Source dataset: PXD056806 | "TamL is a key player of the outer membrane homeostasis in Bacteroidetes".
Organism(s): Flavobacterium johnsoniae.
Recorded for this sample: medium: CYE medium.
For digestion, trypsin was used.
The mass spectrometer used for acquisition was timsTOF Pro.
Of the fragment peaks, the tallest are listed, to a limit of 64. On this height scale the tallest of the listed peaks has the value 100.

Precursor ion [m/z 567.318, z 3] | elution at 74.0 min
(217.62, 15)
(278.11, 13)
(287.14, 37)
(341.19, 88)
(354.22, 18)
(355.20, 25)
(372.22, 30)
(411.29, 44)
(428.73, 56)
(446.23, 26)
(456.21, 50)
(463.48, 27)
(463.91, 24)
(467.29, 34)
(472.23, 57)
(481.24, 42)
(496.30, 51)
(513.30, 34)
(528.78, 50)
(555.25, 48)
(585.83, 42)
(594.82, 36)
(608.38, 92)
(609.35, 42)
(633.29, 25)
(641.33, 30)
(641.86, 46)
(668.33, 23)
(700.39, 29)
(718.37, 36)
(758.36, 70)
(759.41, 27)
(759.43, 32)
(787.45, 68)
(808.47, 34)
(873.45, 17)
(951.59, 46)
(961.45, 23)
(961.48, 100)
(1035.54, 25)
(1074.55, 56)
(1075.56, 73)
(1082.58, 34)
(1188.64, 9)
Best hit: QSAILLLSDGTIFHGK, probable
Elemental formula: C77H126N20O23
Calculated monoisotopic mass: 1698.9305 Da
Matched intensity: 49%
Bond coverage: 6 of 15
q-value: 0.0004
Source protein: Carbamoyl phosphate synthase small chain (carA, A0A1M5L6Y3)
Protein positions: 7-22
Peak identities:
(217.62, 15) <unknown>
(278.11, 13) <unknown>
(287.14, 37) <b3>
(341.19, 88) <y3>
(354.22, 18) <unknown>
(355.20, 25) <unknown>
(372.22, 30) <unknown>
(411.29, 44) <internal AILL>
(428.73, 56) <y8-H2O^2>
(446.23, 26) <unknown>
(456.21, 50) <unknown>
(463.48, 27) <unknown>
(463.91, 24) <unknown>
(467.29, 34) <unknown>
(472.23, 57) <y9-H2O^2>
(481.24, 42) <y9^2>
(496.30, 51) <unknown>
(513.30, 34) <b5>
(528.78, 50) <y10-H2O^2>
(555.25, 48) <unknown>
(585.83, 42) <unknown>
(594.82, 36) <unknown>
(608.38, 92) <b6-H2O>
(609.35, 42) <b6-NH3>
(633.29, 25) <unknown>
(641.33, 30) <unknown>
(641.86, 46) <y12-H2O^2>
(668.33, 23) <unknown>
(700.39, 29) <unknown>
(718.37, 36) <unknown>
(758.36, 70) <unknown>
(759.41, 27) <y7>
(759.43, 32) <unknown>
(787.45, 68) <unknown>
(808.47, 34) <unknown>
(873.45, 17) <unknown>
(951.59, 46) <unknown>
(961.45, 23) <unknown>
(961.48, 100) <y9>
(1035.54, 25) <unknown>
(1074.55, 56) <y10>
(1075.56, 73) <y10 13C>
(1082.58, 34) <b11-NH3>
(1188.64, 9) <unknown>